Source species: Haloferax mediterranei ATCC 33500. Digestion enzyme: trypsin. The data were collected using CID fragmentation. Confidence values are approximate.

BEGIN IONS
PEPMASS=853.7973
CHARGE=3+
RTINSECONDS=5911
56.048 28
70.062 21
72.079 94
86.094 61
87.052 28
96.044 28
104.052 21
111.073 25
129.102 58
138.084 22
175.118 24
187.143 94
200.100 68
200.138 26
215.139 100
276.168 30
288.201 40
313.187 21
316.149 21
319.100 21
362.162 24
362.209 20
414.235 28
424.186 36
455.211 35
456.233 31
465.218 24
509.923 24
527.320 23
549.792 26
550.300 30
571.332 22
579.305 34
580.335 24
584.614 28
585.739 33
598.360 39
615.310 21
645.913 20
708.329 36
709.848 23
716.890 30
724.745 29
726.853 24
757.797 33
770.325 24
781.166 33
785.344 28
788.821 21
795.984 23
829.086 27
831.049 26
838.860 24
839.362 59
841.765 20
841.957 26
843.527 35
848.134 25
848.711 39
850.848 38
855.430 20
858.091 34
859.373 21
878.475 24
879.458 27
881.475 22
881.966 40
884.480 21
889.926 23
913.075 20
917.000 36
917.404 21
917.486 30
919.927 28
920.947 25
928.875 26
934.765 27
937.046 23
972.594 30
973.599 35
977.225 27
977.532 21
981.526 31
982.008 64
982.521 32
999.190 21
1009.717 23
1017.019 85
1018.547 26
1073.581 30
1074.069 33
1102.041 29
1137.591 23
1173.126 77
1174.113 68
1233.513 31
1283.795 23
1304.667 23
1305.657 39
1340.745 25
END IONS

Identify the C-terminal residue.
Arginine, R.

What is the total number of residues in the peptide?
It contains 24 residues.

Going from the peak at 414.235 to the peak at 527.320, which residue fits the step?
For a gap of 113.085, the match is leucine or isoleucine (L/I), with residue mass 113.084.

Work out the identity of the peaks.
175.118: y1; 288.201: y2; 550.300: y4; 878.475: y8; 977.532: y9; 1304.667: y12; 716.890: y13^2+; 881.475: y16^2+; 917.000: y17^2+; 981.526: y18^2+; 1017.019: y19^2+; 1073.581: y20^2+; 1137.591: y21^2+; 1173.126: y22^2+; 215.139: b2; 414.235: b4; 527.320: b5; 598.360: b6; 580.335: b6-H2O; 187.143: a2; 848.134: prec-NH3^3+; 313.187: int(IAQ); 70.062: imm. P; 72.079: imm. V; 86.094: imm. L/I

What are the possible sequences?
1. TIAQLAEATDLKPETVTGAVFDLR (very strong)